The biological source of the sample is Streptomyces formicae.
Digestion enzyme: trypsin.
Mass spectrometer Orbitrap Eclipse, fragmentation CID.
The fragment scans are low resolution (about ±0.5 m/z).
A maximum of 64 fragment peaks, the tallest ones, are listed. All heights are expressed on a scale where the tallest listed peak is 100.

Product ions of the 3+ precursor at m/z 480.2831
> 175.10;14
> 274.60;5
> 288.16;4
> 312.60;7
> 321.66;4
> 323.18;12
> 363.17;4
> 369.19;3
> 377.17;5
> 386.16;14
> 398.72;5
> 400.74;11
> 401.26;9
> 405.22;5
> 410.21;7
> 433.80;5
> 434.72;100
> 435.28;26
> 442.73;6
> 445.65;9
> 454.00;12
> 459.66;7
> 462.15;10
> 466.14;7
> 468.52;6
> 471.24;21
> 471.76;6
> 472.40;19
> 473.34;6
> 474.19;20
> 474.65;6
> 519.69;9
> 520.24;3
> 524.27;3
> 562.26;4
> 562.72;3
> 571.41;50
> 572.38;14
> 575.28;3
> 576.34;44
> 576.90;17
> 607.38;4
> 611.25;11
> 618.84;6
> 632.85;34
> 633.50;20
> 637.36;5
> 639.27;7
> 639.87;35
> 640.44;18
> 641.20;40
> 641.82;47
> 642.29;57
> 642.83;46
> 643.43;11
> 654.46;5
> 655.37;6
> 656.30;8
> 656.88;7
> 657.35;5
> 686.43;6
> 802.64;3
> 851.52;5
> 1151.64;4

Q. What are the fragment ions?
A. y1 at 175.10 | y2 at 288.16 | y3 at 401.26 | y5 at 571.41 | y6 at 686.43 | b4^2+ at 434.72 | b6^2+ at 519.69 | b7 at 1151.64 | b7^2+ at 576.34 | b8^2+ at 632.85 | b2-NH3 at 607.38 | y5 iso1 at 572.38

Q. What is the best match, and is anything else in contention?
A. (tmtpro)-YREDVALIR
ID confidence: 90%
Lower-ranked matches: (tmtpro)-YREDVALLR - 10%
The sequence fits with Ile and with Leu.

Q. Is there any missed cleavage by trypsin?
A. Yes, 1; the enzyme did not cut after R2.

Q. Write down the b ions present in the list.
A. b4, b6, b7 and b8.

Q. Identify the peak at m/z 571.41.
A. Peak m/z 571.41 -> y5: the last 5 residues (VALIR), charge 1+.